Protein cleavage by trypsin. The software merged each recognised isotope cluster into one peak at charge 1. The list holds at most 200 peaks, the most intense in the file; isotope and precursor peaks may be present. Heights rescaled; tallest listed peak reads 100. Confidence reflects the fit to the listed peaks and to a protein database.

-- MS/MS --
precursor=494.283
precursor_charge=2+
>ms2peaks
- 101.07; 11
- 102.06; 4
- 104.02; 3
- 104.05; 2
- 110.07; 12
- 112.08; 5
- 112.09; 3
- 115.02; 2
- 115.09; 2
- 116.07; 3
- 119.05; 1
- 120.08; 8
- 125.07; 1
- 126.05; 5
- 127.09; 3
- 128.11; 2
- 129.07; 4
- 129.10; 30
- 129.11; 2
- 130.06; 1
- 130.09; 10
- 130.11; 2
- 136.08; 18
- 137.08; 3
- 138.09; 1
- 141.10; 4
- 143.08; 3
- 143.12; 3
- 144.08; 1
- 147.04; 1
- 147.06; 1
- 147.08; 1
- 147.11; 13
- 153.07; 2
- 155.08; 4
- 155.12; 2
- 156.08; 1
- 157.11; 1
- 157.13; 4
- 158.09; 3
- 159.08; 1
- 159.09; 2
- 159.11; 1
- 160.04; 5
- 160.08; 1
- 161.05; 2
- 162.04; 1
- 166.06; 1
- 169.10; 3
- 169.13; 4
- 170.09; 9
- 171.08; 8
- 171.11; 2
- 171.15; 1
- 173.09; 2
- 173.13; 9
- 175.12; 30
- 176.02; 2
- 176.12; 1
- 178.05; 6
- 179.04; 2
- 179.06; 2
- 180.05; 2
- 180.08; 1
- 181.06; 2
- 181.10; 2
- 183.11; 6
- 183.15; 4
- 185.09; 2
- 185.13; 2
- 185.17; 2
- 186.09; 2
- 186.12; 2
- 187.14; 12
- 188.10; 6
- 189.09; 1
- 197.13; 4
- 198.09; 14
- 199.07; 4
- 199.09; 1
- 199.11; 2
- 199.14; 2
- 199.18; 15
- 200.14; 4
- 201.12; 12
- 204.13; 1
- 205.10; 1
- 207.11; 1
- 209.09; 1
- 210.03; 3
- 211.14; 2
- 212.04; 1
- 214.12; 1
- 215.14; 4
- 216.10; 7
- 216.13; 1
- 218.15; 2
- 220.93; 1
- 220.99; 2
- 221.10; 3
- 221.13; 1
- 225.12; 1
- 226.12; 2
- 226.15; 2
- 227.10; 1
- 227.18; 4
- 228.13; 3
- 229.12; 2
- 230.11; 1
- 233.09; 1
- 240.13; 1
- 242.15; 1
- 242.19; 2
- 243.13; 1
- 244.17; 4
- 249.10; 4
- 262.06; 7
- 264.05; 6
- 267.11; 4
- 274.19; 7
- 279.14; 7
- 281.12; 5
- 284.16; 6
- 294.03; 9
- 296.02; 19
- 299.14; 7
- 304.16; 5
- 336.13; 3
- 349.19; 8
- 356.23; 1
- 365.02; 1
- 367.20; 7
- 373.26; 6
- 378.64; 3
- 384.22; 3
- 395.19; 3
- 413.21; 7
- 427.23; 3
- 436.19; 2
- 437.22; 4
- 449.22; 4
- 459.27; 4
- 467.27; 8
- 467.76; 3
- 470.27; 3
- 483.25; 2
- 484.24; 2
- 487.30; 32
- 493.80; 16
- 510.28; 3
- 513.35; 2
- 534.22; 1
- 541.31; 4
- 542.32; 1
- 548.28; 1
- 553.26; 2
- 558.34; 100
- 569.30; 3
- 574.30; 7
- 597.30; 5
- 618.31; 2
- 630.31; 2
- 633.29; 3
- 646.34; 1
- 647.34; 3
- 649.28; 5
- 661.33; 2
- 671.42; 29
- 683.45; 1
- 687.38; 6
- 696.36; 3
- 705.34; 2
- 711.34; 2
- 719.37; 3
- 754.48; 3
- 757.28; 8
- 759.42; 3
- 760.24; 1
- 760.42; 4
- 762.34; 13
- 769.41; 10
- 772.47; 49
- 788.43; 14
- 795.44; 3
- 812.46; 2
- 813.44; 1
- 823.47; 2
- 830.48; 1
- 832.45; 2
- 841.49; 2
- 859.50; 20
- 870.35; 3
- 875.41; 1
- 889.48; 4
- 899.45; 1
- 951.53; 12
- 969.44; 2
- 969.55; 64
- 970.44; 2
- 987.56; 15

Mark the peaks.
ion	m/z
y5	558.34
y7	772.47
y4	487.30
y1	175.12
y6	671.42
y8	859.50
p	987.56
b2-H2O	198.09
a1	101.07
b2	216.10
b3-H2O	299.14
y2	274.19
b4-NH3	413.21
a2	188.10
y3	373.26
b6-H2O	597.30
y5-NH3	541.31
b2-NH3	199.07
b7-H2O	696.36
b8-H2O	795.44
y1-NH3	158.09
ANVV internal	384.22
y4-NH3	470.27
immonium R-NH3	112.09
b5-H2O	483.25
y8-H2O	841.49
immonium R	129.11
b5-NH3	484.24
y3-NH3	356.23
b8	813.44
b2-H2O M+1	199.09
y1-H2O	157.11
y1 M+1	176.12

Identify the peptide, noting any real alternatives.
QSTIANVVR
Confidence: near certain

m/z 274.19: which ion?
m/z 274.19 is assigned as y2, that is, the last 2 residues (VR), charge 1+.